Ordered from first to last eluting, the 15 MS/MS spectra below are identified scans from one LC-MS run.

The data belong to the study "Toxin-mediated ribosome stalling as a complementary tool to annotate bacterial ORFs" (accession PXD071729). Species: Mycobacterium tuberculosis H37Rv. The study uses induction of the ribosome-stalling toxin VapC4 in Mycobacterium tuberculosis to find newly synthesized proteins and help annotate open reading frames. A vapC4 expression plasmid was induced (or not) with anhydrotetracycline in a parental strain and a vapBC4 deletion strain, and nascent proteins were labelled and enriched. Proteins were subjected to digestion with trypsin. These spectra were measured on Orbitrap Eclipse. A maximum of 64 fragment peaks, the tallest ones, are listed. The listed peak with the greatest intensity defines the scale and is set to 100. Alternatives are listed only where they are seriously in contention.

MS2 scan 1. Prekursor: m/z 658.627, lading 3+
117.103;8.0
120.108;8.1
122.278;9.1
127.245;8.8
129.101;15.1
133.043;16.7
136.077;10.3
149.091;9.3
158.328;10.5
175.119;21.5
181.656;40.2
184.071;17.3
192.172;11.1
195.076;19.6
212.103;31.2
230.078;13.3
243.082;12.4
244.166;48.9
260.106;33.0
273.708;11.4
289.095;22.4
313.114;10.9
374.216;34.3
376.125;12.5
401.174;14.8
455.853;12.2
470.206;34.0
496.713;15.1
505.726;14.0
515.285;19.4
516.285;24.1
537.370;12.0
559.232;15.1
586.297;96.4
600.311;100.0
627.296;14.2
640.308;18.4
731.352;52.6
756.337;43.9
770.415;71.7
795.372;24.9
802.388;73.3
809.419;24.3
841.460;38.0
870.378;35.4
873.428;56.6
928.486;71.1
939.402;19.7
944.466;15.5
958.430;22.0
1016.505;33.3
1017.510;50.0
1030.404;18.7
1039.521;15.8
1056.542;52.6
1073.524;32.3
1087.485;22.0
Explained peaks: 129.101 [y1-H2O] | 133.043 [immonium C(cam)] | 244.166 [y2] | 260.106 [int AMG] | 289.095 [int GC[Carbamidomethyl]A] | 600.311 [y6] | 627.296 [b6] | 731.352 [y7] | 756.337 [b7] | 802.388 [y8] | 870.378 [b9] | 873.428 [y9] | 944.466 [y10] | 1030.404 [b10]
Sequences that fit: {"AHTVM[Oxidation]AEGGC[Carbamidomethyl]AAAMGNANPK": 0.90}

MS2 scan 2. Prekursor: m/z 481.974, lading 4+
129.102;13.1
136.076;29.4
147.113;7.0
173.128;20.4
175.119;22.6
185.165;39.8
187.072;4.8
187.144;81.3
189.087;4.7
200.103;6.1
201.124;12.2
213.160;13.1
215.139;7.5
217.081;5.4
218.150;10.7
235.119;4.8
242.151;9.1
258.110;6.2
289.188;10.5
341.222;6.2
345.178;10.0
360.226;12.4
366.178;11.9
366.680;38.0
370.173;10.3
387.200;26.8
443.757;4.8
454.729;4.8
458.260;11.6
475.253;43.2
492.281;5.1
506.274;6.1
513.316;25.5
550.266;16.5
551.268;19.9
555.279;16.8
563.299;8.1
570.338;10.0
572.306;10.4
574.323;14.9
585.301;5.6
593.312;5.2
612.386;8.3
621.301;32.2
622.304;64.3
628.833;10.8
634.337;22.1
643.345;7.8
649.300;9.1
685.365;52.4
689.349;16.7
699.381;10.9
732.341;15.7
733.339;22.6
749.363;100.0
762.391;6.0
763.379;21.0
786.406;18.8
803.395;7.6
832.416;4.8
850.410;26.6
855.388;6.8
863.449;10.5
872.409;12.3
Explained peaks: 136.076 [immonium Y] | 175.119 [y1] | 443.757 [y7++] | 492.281 [y8++] | 513.316 [y4] | 593.312 [y10++] | 612.386 [y5] | 628.833 [y11++]
Sequences that fit: {"SNGC[Carbamidomethyl]SYADSPHHVPIQR": 0.90}
Another precursor seems to contribute: KTDLNANDVDAAAK, charge 3, m/z 482.58; its peaks: 147.113 [y1] | 218.150 [y2] | 289.188 [y3] | 345.178 [b3] | 360.226 [y4] | 458.260 [b4] | 475.253 [y5] | 572.306 [b5] | 574.323 [y6] | 643.345 [b6] | 689.349 [y7] | 803.395 [y8] | 872.409 [b8]

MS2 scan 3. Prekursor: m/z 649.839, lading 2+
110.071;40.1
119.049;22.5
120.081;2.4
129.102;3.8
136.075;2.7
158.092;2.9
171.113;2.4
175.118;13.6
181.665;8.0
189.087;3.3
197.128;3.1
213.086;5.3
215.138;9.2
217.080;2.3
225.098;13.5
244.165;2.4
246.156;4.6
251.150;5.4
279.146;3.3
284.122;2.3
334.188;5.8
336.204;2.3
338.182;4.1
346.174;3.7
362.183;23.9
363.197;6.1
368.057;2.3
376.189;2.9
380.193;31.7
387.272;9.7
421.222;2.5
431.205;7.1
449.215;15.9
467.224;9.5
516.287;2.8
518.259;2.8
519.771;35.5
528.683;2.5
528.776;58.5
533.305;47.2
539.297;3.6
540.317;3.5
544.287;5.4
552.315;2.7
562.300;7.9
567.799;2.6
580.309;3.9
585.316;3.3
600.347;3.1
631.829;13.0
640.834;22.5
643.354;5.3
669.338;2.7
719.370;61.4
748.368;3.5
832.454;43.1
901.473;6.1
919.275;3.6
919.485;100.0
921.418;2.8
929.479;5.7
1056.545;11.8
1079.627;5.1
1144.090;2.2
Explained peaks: 110.071 [immonium H] | 158.092 [y1-NH3] | 171.113 [int GL] | 175.118 [y1] | 189.087 [int ST] | 215.138 [a2] | 225.098 [int HS] | 251.150 [int LH] | 338.182 [int LHS] | 346.174 [y3-NH3] | 362.183 [b3-H2O] | 363.197 [y3] | 380.193 [b3] | 449.215 [b4-H2O] | 467.224 [b4] | 519.771 [y10-H2O++] | 528.776 [y10++] | 533.305 [y5] | 552.315 [a5] | 562.300 [b5-H2O] | 580.309 [b5] | 585.316 [y11++] | 640.834 [parent-H2O++] | 719.370 [y7] | 748.368 [b7-H2O] | 832.454 [y8] | 901.473 [y9-H2O] | 919.485 [y9] | 1056.545 [y10]
Sequences that fit: {"ELHSIADGLSTR": 0.99}

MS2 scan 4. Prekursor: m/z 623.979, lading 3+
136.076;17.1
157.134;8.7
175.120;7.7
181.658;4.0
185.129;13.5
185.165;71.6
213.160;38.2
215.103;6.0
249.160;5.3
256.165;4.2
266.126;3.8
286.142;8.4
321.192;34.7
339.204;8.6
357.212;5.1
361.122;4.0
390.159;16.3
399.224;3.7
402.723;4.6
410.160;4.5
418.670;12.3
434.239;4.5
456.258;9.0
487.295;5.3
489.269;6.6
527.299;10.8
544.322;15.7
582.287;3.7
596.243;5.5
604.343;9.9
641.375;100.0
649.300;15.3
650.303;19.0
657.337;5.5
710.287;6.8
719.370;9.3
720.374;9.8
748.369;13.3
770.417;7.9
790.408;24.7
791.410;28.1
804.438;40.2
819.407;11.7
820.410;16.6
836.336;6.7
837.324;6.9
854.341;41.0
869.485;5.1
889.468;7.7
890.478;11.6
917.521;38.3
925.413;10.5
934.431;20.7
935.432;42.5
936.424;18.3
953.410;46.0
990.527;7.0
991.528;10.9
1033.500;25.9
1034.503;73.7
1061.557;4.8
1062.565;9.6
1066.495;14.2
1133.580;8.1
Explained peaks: 136.076 [immonium Y] | 175.120 [y1] | 185.165 [int VI-CO] | 213.160 [int VI] | 266.126 [b2] | 321.192 [y6++] | 339.204 [int PGLA] | 390.159 [b8-H2O++] | 402.723 [y7++] | 418.670 [b9-H2O++] | 527.299 [y5-NH3] | 544.322 [y5] | 596.243 [b6] | 641.375 [y6] | 710.287 [b7] | 804.438 [y7] | 836.336 [b9-H2O] | 854.341 [b9] | 917.521 [y8] | 925.413 [a10] | 953.410 [b10] | 1066.495 [b11]
Sequences that fit: {"HQDSAGNSGVIYPGLAQR": 0.99}
Another precursor seems to contribute: LAATVADAVSTAR, charge 2, m/z 623.34; its peaks: 185.129 [b2] | 256.165 [b3] | 357.212 [b4] | 434.239 [y4] | 604.343 [y6] | 719.370 [y7] | 790.408 [y8] | 990.527 [y10] | 1061.557 [y11]

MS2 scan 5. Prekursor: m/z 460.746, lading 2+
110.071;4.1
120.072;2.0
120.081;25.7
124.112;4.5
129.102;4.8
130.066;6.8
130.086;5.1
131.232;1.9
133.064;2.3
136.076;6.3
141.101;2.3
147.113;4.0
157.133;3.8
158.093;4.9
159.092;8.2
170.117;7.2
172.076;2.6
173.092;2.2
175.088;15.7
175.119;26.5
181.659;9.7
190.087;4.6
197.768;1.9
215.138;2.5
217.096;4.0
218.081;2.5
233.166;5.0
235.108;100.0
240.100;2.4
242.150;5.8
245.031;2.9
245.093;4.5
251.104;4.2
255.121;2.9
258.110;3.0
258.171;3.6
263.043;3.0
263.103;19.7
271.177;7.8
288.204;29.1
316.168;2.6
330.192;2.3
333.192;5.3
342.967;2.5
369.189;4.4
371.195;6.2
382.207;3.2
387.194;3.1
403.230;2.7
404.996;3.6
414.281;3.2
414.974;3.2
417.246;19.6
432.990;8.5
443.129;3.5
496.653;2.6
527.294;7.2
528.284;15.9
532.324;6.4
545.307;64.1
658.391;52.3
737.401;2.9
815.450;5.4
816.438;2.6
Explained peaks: 120.081 [immonium F] | 158.093 [y1-NH3] | 175.119 [y1] | 235.108 [a2] | 240.100 [int QE-H2O] | 242.150 [int IQ] | 245.093 [b2-H2O] | 258.110 [int QE] | 263.103 [b2] | 271.177 [y2-NH3] | 288.204 [y2] | 371.195 [int IQE] | 403.230 [y6++] | 417.246 [y3] | 527.294 [y4-H2O] | 528.284 [y4-NH3] | 545.307 [y4] | 658.391 [y5]
Sequences that fit: {"DFIQEIR": 0.99}

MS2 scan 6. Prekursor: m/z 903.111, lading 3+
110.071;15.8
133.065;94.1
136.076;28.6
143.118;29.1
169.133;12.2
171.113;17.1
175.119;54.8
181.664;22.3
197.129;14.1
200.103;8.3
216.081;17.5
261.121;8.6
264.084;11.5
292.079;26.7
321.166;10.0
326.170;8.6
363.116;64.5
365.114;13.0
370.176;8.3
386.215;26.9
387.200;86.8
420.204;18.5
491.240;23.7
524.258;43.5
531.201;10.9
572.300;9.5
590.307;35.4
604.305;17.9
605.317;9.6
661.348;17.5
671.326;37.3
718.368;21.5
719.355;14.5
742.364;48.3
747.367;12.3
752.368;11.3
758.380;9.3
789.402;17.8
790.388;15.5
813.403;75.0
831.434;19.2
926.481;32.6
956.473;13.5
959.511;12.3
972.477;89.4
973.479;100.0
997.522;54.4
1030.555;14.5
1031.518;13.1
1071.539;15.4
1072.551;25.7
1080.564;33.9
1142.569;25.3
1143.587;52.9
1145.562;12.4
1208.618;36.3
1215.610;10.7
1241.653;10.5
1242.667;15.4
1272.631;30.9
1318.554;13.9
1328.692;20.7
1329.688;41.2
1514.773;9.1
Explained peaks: 110.071 [immonium H] | 136.076 [immonium Y] | 143.118 [a2] | 171.113 [b2] | 175.119 [y1] | 200.103 [int AQ] | 370.176 [y3-NH3] | 387.200 [y3] | 491.240 [int PGGHAA] | 524.258 [y4] | 572.300 [b7-H2O] | 590.307 [b7] | 661.348 [b8] | 671.326 [y5] | 718.368 [b17++] | 742.364 [y6] | 813.403 [y7] | 831.434 [b10] | 926.481 [y8] | 959.511 [b12] | 997.522 [y9] | 1030.555 [b13] | 1080.564 [y10-CH4SO] | 1208.618 [y12-CH4SO] | 1215.610 [b15] | 1272.631 [b16]
Sequences that fit: {"GLAPGGHAAVGAAQGGYGAM[Oxidation]ALAAFHPDR": 0.99}
Another precursor seems to contribute: C[Carbamidomethyl]MAISVAVPVGDQTAER, charge 2, m/z 902.44; its peaks: 292.079 [b2] | 363.116 [b3] | 604.305 [y5] | 972.477 [y9] | 1071.539 [y10] | 1241.653 [y12]

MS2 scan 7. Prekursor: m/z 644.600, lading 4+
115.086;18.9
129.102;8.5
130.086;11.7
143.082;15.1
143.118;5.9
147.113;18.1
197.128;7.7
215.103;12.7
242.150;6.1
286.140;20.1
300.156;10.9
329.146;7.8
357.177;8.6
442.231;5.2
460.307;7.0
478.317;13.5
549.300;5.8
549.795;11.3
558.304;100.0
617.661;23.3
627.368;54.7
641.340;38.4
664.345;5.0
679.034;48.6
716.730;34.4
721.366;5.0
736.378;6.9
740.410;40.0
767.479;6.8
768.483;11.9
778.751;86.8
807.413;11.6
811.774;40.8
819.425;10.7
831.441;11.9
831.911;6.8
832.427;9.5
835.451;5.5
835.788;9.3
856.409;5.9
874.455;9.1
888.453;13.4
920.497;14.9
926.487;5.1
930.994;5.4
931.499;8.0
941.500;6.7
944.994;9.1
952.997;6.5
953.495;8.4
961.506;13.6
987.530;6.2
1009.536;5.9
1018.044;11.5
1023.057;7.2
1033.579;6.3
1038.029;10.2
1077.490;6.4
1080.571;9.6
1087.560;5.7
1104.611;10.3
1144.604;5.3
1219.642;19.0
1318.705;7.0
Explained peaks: 115.086 [a2] | 129.102 [y1-H2O] | 130.086 [y1-NH3] | 143.082 [b2] | 147.113 [y1] | 197.128 [int PV] | 215.103 [int VD] | 242.150 [b3] | 286.140 [int AVD] | 300.156 [int DAL] | 357.177 [b4] | 549.300 [y10-H2O++] | 549.795 [y10-NH3++] | 558.304 [y10++] | 617.661 [y17+++] | 641.340 [y18+++] | 664.345 [y12++] | 679.034 [y19+++] | 716.730 [y20+++] | 721.366 [y13++] | 740.410 [y21+++] | 778.751 [y22+++] | 811.774 [y23+++] | 819.425 [y15++] | 831.441 [y8] | 835.451 [y24+++] | 835.788 [y24+++ M+1] | 952.997 [y18-NH3++] | 953.495 [y18-NH3++ M+1] | 961.506 [y18++] | 1009.536 [y19-NH3++] | 1018.044 [y19++]
Sequences that fit: {"AAVDALLAGRPVNPDQRPSIGC[Carbamidomethyl]GIK": 0.99}

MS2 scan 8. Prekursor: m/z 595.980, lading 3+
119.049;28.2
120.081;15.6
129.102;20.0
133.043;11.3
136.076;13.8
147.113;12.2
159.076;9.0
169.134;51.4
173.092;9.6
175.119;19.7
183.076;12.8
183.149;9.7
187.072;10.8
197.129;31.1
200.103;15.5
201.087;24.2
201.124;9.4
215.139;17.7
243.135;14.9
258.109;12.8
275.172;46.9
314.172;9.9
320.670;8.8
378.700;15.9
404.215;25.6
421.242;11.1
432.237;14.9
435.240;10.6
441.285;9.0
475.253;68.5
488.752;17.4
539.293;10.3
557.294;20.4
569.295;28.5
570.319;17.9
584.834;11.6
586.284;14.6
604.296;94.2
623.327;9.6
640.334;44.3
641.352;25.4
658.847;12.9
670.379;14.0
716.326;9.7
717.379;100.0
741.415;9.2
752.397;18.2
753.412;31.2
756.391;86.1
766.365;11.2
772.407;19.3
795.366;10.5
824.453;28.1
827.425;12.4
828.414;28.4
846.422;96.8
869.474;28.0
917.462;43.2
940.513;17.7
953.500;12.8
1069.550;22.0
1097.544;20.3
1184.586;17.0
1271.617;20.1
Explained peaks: 129.102 [y1-H2O] | 147.113 [y1] | 159.076 [int AD-CO] | 173.092 [int EA-CO] | 183.076 [b2-NH3] | 187.072 [int AD] | 200.103 [b2] | 201.087 [int EA] | 201.124 [y2-NH3] | 215.139 [int LE-CO] | 243.135 [int LE] | 258.109 [int AEG] | 275.172 [y3] | 314.172 [int LEA] | 378.700 [b7++] | 404.215 [y4] | 435.240 [b8++] | 441.285 [b4] | 475.253 [y5] | 570.319 [b5] | 586.284 [y6-H2O] | 604.296 [y6] | 717.379 [y7] | 756.391 [b7] | 828.414 [y8-H2O] | 846.422 [y8] | 869.474 [b8] | 917.462 [y9] | 940.513 [b9] | 1069.550 [b10]
Sequences that fit: {"AQKLEADLAELEAEGAK": 0.99}

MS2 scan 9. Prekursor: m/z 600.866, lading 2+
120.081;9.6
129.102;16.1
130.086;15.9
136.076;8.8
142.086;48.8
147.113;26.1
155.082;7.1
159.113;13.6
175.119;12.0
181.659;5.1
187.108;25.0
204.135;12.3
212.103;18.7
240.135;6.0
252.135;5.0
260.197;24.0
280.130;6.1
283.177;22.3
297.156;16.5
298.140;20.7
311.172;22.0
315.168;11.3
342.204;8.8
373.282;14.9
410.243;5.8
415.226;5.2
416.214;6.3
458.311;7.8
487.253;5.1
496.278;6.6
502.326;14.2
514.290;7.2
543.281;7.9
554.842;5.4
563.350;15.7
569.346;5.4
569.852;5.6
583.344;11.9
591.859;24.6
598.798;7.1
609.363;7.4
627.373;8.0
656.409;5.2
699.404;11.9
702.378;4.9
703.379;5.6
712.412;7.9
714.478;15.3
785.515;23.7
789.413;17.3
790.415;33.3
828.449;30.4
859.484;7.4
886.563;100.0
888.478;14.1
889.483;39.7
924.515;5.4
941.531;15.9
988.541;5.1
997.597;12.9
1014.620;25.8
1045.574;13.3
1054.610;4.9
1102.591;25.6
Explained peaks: 129.102 [y1-H2O] | 130.086 [y1-NH3] | 147.113 [y1] | 260.197 [y2] | 373.282 [y3] | 410.243 [b4-H2O] | 591.859 [parent-H2O++] | 828.449 [b8] | 941.531 [b9] | 1054.610 [b10]
Sequences that fit: {"AVEKVAETLLK": 0.85}

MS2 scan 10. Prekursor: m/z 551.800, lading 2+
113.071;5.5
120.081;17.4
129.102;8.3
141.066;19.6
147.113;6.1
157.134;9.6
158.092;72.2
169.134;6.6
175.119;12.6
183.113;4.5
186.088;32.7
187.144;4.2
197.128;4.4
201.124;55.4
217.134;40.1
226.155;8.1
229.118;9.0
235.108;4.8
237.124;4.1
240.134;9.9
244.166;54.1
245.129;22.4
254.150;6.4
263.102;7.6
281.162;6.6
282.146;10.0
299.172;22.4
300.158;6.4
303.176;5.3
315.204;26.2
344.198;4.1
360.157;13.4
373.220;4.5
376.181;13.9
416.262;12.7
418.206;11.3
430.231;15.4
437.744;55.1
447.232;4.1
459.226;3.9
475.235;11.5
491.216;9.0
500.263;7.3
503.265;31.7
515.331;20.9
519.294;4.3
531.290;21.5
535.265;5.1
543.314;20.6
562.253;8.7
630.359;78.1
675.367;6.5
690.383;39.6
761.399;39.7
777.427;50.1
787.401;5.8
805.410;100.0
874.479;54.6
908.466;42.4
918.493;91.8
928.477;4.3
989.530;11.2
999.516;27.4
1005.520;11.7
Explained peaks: 120.081 [immonium F] | 158.092 [y1-NH3] | 175.119 [y1] | 201.124 [a2] | 229.118 [b2] | 303.176 [y2] | 360.157 [int PFD] | 416.262 [y3] | 437.744 [y7++] | 459.226 [int PFDV] | 515.331 [y4] | 630.359 [y5] | 777.427 [y6] | 874.479 [y7] | 928.477 [b8]
Sequences that fit: {"DIPFDVIQR": 0.99}
Another precursor seems to contribute: NALDFLDAPK, charge 2, m/z 552.29; its peaks: 147.113 [y1] | 186.088 [b2] | 244.166 [y2] | 299.172 [b3] | 315.204 [y3] | 430.231 [y4] | 543.314 [y5] | 690.383 [y6] | 805.410 [y7] | 918.493 [y8] | 989.530 [y9]

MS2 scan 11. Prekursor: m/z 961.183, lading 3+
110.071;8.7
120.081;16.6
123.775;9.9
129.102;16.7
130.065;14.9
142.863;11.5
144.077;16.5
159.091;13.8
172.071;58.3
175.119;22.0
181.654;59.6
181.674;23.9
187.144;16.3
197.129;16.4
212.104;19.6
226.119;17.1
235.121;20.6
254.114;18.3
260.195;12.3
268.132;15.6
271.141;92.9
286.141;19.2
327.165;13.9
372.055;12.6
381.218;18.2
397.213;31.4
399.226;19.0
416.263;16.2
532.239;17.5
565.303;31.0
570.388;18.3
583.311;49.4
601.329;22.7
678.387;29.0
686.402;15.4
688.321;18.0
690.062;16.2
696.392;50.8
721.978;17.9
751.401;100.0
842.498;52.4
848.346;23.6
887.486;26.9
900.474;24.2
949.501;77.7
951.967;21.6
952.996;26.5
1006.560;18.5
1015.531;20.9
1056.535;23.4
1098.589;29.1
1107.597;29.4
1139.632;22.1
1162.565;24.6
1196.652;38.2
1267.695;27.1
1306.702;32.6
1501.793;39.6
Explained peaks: 110.071 [immonium H] | 129.102 [y1-H2O] | 144.077 [a2] | 172.071 [b2] | 187.144 [y3++] | 226.119 [int AGP] | 254.114 [b3-NH3] | 260.195 [y2] | 271.141 [b3] | 286.141 [int PST] | 399.226 [int PSTL] | 583.311 [int PSIGDL] | 751.401 [y15++] | 842.498 [y8] | 949.501 [y19++] | 1098.589 [y22-NH3++] | 1139.632 [y11] | 1196.652 [y12] | 1267.695 [y13] | 1501.793 [y15]
Sequences that fit: {"NGVPSTLTTIPLADPHAGPAEPSIGDLIK": 0.90}

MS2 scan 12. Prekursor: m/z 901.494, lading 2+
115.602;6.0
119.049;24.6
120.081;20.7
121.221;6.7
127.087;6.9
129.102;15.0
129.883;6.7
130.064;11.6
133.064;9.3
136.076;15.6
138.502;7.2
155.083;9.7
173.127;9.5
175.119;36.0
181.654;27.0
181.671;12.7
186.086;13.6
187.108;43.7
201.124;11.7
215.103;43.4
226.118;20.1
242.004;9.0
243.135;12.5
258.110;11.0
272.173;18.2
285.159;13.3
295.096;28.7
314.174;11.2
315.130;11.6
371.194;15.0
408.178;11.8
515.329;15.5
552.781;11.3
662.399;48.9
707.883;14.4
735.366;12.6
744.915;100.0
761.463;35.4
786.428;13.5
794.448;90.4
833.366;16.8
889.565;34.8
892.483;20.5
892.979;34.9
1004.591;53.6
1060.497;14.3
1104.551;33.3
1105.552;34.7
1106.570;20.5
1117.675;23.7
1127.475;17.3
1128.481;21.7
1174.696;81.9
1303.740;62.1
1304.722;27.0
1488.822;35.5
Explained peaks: 120.081 [immonium F] | 175.119 [y1] | 186.086 [int GQ] | 187.108 [a2] | 215.103 [b2] | 258.110 [int QE] | 285.159 [int VGQ] | 314.174 [b3] | 315.130 [int GQE] | 371.194 [b4] | 515.329 [y4] | 662.399 [y5] | 707.883 [y12-NH3++] | 744.915 [y13++] | 761.463 [y6] | 794.448 [y14++] | 889.565 [y7] | 892.483 [parent-H2O++] | 892.979 [parent-NH3++] | 1004.591 [y8] | 1117.675 [y9] | 1174.696 [y10] | 1303.740 [y11] | 1488.822 [y13]
Sequences that fit: {"DVVGQEGLDKVFQVLR": 0.99}

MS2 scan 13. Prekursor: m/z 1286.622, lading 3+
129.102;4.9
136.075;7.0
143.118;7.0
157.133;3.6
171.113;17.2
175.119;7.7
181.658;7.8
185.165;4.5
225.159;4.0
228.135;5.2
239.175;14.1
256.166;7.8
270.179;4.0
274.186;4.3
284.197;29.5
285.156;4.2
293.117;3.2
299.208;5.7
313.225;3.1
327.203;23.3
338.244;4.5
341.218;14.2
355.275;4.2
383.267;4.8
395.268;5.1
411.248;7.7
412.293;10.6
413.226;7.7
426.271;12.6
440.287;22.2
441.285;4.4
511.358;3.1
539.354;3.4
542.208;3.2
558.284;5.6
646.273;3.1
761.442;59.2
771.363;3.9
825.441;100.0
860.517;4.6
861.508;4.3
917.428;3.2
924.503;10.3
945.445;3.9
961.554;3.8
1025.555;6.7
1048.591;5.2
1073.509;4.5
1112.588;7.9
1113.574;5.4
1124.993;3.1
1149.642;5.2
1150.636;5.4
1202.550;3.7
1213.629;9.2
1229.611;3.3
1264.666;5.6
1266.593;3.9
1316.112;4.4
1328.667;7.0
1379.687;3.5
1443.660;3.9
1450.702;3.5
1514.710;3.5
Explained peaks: 136.075 [immonium Y] | 143.118 [a2] | 171.113 [b2] | 175.119 [y1] | 228.135 [int VQ] | 256.166 [int VGV] | 270.179 [int IVG] | 274.186 [y2] | 284.197 [b3] | 285.156 [int VQG] | 341.218 [int LVQ] | 383.267 [b4] | 411.248 [y3] | 412.293 [a5] | 413.226 [y7++] | 440.287 [b5] | 511.358 [a6] | 539.354 [b6] | 558.284 [y4] | 761.442 [y7-CH4SO] | 825.441 [y7] | 924.503 [y8] | 961.554 [y9-CH4SO] | 1025.555 [y9] | 1048.591 [y10-CH4SO] | 1112.588 [y10] | 1149.642 [y11-CH4SO] | 1150.636 [y11-CH4SO M+1] | 1213.629 [y11] | 1264.666 [y12-CH4SO] | 1328.667 [y12] | 1379.687 [y13-CH4SO] | 1450.702 [y26-NH3++] | 1514.710 [y14]
Sequences that fit: {"VAIVGVGNC[Carbamidomethyl]ASSLVQGVEYYYNADDTSTVPGLM[Oxidation]HVR": 0.90}

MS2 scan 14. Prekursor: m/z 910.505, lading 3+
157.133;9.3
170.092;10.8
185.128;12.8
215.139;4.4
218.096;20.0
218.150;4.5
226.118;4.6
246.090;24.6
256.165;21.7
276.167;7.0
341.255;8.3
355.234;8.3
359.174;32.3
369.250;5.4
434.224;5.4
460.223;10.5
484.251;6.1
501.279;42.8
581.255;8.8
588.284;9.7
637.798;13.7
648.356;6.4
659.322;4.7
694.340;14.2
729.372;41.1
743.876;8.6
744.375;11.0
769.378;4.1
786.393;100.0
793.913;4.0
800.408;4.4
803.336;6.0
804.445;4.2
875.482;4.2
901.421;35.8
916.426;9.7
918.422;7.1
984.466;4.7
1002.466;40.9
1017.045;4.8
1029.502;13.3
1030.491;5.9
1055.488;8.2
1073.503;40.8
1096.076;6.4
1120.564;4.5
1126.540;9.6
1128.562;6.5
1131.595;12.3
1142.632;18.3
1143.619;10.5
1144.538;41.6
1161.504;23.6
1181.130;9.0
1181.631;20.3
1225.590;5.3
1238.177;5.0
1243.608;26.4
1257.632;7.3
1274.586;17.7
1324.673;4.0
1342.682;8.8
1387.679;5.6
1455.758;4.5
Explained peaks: 157.133 [a2] | 185.128 [b2] | 218.150 [y2] | 256.165 [b3] | 341.255 [a4] | 369.250 [b4] | 434.224 [y4] | 648.356 [y6] | 804.445 [y8] | 875.482 [y9] | 1017.045 [y19++] | 1096.076 [y21++] | 1131.595 [y22++] | 1142.632 [y12] | 1181.130 [y23++] | 1181.631 [y23++ M+1]
Sequences that fit: {"IAAIVASAIEYEIKDPGLAGVTITDAK": 0.90}
Another precursor seems to contribute: NMITGAAQMDGAILVVAATDGPMPQTR, charge 3, m/z 910.45; its peaks: 246.090 [b2] | 276.167 [y2] | 359.174 [b3] | 460.223 [b4] | 501.279 [y4] | 588.284 [b6] | 659.322 [b7] | 729.372 [y6] | 786.393 [y7] | 901.421 [y8] | 918.422 [b9] | 1002.466 [y9] | 1073.503 [y10] | 1144.538 [y11] | 1161.504 [b12] | 1243.608 [y12] | 1274.586 [b13] | 1342.682 [y13] | 1455.758 [y14]

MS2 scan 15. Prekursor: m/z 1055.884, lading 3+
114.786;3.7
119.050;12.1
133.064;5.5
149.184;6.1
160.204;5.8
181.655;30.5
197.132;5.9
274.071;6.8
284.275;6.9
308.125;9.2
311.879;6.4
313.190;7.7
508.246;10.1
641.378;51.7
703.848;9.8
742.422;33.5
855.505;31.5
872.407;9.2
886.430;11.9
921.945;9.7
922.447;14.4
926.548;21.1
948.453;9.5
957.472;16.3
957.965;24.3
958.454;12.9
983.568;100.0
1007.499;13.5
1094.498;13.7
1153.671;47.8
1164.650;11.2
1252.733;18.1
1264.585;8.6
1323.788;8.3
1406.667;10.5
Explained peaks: 308.125 [b3] | 313.190 [int VAAA] | 508.246 [b5] | 641.378 [y6] | 742.422 [y7] | 855.505 [y8] | 872.407 [b9-H2O] | 886.430 [b18++] | 921.945 [b19++] | 922.447 [b19++ M+1] | 926.548 [y9] | 948.453 [b20-H2O++] | 957.472 [b20++] | 957.965 [b20++ M+1] | 983.568 [y10] | 1153.671 [y12] | 1252.733 [y13] | 1323.788 [y14]
Sequences that fit: {"SYGVTPDAVIGHSMGEVAAAVVAGALTPAQGLR": 0.90}